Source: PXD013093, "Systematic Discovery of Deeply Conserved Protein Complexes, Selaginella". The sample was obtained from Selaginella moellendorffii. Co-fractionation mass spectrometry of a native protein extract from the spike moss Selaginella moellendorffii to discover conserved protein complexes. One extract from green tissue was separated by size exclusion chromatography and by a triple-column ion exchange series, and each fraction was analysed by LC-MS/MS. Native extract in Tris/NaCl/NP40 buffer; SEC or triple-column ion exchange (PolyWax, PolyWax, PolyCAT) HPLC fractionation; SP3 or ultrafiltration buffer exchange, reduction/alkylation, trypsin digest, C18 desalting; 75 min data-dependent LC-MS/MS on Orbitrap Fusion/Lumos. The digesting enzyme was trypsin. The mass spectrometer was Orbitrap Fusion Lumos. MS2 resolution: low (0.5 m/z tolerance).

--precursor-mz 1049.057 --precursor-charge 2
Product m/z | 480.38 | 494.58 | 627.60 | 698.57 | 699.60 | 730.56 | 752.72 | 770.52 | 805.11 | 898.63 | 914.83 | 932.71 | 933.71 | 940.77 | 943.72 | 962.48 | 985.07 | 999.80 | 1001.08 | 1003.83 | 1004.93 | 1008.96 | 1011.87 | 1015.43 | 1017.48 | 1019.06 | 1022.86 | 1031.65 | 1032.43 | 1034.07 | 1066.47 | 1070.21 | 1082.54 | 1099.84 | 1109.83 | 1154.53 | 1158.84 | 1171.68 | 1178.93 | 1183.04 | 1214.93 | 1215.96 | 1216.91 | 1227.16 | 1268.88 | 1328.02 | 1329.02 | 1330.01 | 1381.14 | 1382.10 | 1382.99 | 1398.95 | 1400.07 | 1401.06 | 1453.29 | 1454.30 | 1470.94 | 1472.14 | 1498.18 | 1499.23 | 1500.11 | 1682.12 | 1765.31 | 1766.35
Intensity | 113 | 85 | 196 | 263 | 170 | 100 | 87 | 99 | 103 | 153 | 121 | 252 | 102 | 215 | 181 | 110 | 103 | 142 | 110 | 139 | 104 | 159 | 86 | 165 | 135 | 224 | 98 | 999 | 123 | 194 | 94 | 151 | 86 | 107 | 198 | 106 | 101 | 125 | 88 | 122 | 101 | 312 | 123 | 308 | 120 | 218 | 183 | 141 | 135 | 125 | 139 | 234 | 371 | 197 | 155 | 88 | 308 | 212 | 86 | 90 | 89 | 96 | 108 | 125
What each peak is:
y3: 480.38
y4: 627.60
y5: 698.57
y7: 898.63
y8: 999.80
y10: 1227.16
y11: 1328.02
y12: 1398.95
y13: 1498.18
b8: 770.52
b14: 1400.07
b15: 1470.94
b17: 1765.31
b8-H2O: 752.72
b13-H2O: 1268.88
b14-NH3: 1382.99
y11 13C: 1329.02
b14 13C: 1401.06
b15 13C: 1472.14
y13 13C: 1499.23
b17 13C: 1766.35
Peptide call: DATAQLVATNLTSLAFFWK
Conf.: confident
Formula: C98H149N23O28
Explained intensity: 36%
Bond coverage: 10 of 18
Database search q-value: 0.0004
Neutral mass: 2096.099 Da